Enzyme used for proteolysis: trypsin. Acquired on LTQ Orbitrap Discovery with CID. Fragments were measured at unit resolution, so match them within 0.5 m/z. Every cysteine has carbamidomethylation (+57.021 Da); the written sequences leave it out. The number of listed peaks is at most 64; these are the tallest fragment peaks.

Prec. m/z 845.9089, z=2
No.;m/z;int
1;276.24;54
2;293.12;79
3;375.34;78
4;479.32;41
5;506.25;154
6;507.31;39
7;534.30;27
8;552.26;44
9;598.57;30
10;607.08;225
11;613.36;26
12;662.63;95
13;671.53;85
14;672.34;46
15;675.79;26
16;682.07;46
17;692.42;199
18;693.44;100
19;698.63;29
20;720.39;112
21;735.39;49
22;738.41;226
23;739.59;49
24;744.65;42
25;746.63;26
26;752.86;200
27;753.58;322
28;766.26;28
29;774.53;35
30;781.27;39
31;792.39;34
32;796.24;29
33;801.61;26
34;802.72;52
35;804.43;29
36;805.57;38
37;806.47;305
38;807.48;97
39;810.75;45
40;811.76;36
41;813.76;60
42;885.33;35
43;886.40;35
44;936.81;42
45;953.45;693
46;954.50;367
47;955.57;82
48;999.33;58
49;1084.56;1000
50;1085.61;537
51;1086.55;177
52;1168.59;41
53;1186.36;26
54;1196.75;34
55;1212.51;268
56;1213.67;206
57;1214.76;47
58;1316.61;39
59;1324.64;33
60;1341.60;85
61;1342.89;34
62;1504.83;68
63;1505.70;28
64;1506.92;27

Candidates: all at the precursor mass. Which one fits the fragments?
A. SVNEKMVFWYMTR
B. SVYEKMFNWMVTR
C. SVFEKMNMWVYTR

B. Count of matched b and y ions: 4 for A, 19 for B and 4 for C.

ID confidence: secure
Matched peaks:
| m/z | ion |
|---|---|
| 276.24 | y2 |
| 375.34 | y3 |
| 506.25 | y4 |
| 692.42 | y5 |
| 806.47 | y6 |
| 953.45 | y7 |
| 1084.56 | y8 |
| 1212.51 | y9 |
| 1341.60 | y10 |
| 671.53 | y10^2+ |
| 1504.83 | y11 |
| 752.86 | y11^2+ |
| 479.32 | b4 |
| 738.41 | b6 |
| 885.33 | b7 |
| 999.33 | b8 |
| 1316.61 | b10 |
| 1324.64 | y10-17 |
| 662.63 | y10-18^2+ |
| 720.39 | b6-18 |
| 1168.59 | b9-17 |
| 607.08 | y9^2+ or b5 |
| 507.31 | y4 isotope |
| 693.44 | y5 isotope |
| 739.59 | b6 isotope |
| 807.48 | y6 isotope |
| 954.50 | y7 isotope |
| 1085.61 | y8 isotope |
| 1213.67 | y9 isotope |
| 1505.70 | y11 isotope |